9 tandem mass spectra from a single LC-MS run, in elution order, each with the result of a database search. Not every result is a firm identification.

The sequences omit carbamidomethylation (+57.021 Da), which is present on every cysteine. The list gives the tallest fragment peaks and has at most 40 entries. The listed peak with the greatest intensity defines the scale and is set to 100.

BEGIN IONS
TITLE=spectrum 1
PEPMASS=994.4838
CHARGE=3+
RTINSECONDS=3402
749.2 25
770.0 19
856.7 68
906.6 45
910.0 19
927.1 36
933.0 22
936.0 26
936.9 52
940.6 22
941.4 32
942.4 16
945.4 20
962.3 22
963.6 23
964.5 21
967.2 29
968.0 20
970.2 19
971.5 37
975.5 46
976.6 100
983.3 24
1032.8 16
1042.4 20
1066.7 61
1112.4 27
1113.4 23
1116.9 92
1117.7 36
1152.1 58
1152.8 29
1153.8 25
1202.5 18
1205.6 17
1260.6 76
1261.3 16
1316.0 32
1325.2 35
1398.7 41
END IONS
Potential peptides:
#1 ANFEDTATYSAVATNSHGQVSTN(deam)AAVVVR - 70%
#2 ANFEDTATYSAVATNSHGQ(deam)VSTNAAVVVR - 5%
#3 something else - 25%
Measured neutral mass: 2980.430 Da
Ion assignments for the leading candidate:
749.2 b7
770.0 b15-18^2
856.7 y17^2
941.4 y19^2
983.3 b19^2
1066.7 y21^2
1116.9 y22^2
1152.8 y23^2
1260.6 y25^2
1325.2 y26^2
1398.7 y27^2

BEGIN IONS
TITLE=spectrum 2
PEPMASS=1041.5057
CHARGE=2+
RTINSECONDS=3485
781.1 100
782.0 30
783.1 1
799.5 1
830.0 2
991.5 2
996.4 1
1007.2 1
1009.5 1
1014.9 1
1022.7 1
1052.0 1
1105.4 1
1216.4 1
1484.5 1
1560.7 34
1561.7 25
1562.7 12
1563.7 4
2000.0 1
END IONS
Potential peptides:
#1 AVNAAGLSEYSQDSEAIEVK picked at isotope +1 - 40%
#2 something else - 60%
Measured neutral mass: 2080.997 Da (M+1 peak)
Ion assignments: nothing assigned

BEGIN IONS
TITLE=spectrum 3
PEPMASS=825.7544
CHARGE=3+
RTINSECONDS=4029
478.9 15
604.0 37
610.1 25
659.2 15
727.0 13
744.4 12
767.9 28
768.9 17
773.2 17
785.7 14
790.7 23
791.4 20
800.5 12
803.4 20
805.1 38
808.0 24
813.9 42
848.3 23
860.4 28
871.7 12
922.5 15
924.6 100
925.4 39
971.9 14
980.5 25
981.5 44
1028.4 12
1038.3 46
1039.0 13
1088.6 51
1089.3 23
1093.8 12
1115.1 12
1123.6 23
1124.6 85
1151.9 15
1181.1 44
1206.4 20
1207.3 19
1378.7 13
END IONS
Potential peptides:
#1 LNATNIELATVQPGQNFHMFTK picked at isotope +1 - 80%
#2 something else - 20%
Measured neutral mass: 2474.241 Da (M+1 peak)
Ion assignments:
478.9 y12^3
604.0 y10^2
767.9 y13^2
803.4 y14^2
860.4 y15^2
922.5 b9-18
924.6 y16^2 or y7
981.5 y17^2
1038.3 y18^2
1088.6 y19^2
1115.1 y20-18^2
1181.1 y21^2
1206.4 y10
1207.3 y10+i

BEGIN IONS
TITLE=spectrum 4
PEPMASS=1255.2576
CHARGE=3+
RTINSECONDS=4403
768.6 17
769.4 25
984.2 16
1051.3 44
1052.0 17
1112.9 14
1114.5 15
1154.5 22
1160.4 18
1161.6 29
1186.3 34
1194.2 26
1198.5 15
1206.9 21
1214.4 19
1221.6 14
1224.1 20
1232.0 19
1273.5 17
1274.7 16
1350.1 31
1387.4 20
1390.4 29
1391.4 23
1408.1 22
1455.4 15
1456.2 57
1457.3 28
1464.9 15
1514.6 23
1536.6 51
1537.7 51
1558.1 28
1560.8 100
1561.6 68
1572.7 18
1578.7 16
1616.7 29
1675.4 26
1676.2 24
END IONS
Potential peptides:
#1 NEGITQPLPDSPKPMGTDQAIDALSSDFTCSSPTGK picked at isotope +1 - 75%
#2 NEGITQPLPDSPKPMGTDQ(deam)AIDALSSDFTCSSPTGK - 10%
#3 something else - 15%
Measured neutral mass: 3762.751 Da (M+1 peak)
Ion assignments for the leading candidate:
984.2 y9
1051.3 y20^2
1186.3 y11
1221.6 a12
1273.5 y12
1350.1 y26^2
1390.4 b27^2
1514.6 b29^2
1560.8 y30^2
1572.7 y15
1675.4 y32^2

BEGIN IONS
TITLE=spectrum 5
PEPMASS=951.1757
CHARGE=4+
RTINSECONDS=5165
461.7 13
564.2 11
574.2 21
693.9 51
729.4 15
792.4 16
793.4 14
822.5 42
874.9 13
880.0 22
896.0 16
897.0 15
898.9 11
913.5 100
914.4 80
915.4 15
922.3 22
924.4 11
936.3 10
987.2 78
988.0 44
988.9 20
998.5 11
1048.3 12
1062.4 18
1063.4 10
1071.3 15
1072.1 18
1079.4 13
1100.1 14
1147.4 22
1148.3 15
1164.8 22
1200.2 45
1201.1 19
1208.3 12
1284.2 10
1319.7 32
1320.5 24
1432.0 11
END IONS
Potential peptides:
#1 DASSYLM(ox)MEHVSGALSDLSFGEAPAAPQPSMSSEER picked at isotope +1 - 30%
#2 DASSYLMM(ox)EHVSGALSDLSFGEAPAAPQPSMSSEER picked at isotope +1 - 25%
#3 something else - 45%
Measured neutral mass: 3800.674 Da (M+1 peak)
Ion assignments for the leading candidate:
461.7 y8^2
574.2 y10^2
693.9 y13^2
729.4 y14^2
822.5 y16^2
896.0 y17^2
922.3 y8
1079.4 b20^2
1147.4 y10
1148.3 y10+i

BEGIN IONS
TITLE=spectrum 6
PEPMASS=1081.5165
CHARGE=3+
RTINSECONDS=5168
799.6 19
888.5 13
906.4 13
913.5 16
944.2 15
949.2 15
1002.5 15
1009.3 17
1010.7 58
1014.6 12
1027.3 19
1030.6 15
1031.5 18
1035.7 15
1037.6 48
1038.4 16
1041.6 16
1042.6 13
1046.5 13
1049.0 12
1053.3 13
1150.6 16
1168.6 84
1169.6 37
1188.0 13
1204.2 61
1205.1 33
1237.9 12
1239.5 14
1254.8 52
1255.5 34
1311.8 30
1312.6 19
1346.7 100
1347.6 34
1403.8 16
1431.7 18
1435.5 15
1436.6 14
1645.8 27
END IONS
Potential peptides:
#1 DTYGIALTAYVNEAQEQTSFYHTFSSAVK picked at isotope +1 - 60%
#2 something else - 40%
Measured neutral mass: 3241.528 Da (M+1 peak)
Ion assignments:
888.5 b9-18
906.4 b9
1009.3 y27^3
1037.6 y18^2
1041.6 a10
1150.6 b11-18
1168.6 b11 or y20^2
1204.2 y21^2
1254.8 y22^2
1346.7 y24^2
1431.7 y26^2

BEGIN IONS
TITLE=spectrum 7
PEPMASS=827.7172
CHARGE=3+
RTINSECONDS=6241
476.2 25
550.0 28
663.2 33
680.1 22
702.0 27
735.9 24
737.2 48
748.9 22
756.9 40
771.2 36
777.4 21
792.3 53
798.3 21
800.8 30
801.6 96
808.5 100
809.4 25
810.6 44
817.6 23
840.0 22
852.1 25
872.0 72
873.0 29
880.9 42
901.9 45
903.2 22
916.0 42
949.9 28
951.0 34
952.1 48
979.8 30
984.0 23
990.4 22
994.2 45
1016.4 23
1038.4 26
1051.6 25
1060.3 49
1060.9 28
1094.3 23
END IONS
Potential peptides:
#1 FDVEFVDEGSTSMDLFEAWKK picked at isotope +1 - 45%
#2 something else - 55%
Measured neutral mass: 2480.130 Da (M+1 peak)
Ion assignments:
737.2 b6
771.2 b14-18^2
808.5 y6
809.4 y6+i
1038.4 b9
1060.3 y18^2

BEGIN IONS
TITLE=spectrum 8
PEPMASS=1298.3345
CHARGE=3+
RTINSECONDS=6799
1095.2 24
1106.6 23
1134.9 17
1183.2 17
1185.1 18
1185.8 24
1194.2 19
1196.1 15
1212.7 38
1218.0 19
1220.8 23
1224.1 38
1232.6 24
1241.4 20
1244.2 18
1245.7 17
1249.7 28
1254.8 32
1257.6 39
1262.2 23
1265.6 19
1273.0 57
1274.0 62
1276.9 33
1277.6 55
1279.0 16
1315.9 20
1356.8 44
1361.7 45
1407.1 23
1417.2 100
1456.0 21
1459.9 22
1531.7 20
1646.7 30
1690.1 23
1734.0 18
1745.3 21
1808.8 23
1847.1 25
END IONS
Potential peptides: not identified
Measured neutral mass: 3891.982 Da

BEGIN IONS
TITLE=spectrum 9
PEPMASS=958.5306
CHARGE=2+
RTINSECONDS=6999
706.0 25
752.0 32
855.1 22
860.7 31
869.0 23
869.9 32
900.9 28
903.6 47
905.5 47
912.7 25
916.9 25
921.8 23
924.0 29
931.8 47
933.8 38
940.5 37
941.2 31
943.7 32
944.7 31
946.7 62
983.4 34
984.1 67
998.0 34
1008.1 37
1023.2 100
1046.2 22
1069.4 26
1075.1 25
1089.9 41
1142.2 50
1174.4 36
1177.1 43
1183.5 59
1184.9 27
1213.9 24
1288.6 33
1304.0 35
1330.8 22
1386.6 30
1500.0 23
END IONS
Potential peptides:
#1 IQMSNLMN(deam)QARLKVLR - 20%
#2 IQ(deam)MSNLMNQARLKVLR - 10%
#3 IQMSNLMNQ(deam)ARLKVLR - 5%
#4 IQMSN(deam)LMNQARLKVLR - 5%
#5 something else - 60%
Measured neutral mass: 1915.047 Da
Ion assignments for the leading candidate:
984.1 y8
1288.6 b11

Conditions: Peptides were generated by digestion with trypsin. Precursor fragmentation: CID. Fragment m/z values are accurate only to about 0.5.